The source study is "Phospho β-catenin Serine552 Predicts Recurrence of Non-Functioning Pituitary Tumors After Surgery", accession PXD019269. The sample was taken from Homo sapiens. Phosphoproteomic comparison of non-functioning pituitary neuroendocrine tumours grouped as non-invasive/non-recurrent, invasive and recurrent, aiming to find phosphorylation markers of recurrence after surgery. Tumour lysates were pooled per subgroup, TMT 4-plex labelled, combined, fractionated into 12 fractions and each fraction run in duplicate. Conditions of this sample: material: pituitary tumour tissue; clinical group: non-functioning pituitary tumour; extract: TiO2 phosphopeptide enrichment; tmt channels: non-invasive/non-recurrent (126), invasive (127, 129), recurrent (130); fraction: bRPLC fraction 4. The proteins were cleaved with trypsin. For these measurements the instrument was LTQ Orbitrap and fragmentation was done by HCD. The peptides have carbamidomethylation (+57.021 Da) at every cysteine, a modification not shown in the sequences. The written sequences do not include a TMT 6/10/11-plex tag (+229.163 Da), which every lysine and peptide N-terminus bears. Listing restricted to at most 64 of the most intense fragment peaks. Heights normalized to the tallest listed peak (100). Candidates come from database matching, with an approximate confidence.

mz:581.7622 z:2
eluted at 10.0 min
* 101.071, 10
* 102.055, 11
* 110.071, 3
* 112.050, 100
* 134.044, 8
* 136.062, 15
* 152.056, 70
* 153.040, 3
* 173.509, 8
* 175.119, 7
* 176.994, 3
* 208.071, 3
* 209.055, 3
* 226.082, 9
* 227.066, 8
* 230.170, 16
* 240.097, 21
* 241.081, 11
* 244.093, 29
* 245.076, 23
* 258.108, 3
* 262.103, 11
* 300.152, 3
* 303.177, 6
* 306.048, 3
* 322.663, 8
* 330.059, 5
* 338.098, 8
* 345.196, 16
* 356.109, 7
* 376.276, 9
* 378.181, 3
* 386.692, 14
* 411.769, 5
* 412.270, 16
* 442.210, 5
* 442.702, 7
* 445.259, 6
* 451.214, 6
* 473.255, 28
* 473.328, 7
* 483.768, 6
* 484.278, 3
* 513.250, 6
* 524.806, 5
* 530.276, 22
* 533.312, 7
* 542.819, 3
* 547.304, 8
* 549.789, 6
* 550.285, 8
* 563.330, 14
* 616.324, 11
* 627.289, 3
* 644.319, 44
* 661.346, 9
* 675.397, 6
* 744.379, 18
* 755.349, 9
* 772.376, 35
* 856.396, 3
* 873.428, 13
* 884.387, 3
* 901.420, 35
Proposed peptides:
1. DQGNQEQD (confidence 99%)
PTMs: only the fixed ones | Molecular formula: C42[13C]4H72N13[15N]O21 | Calculated monoisotopic mass: 1161.5101 Da | Precursor mass error: -0.2 ppm | Bonds covered: 7 of 7 | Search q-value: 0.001 | Termini: one end was not made by the enzyme | Stretches of unproven order: none
Marked peaks: 101.071 Q immonium, 102.055 E immonium, 134.044 y1, 230.170 cleaved tag, 244.093 y2-H2O, 245.076 y2-NH3, 262.103 y2, 345.196 b1, 445.259 a2, 473.255 b2, 513.250 b3-NH3, 530.276 b3, 616.324 a4, 627.289 b4-NH3, 644.319 b4, 744.379 a5, 755.349 b5-NH3, 772.376 b5, 873.428 a6, 884.387 b6-NH3, 901.420 b6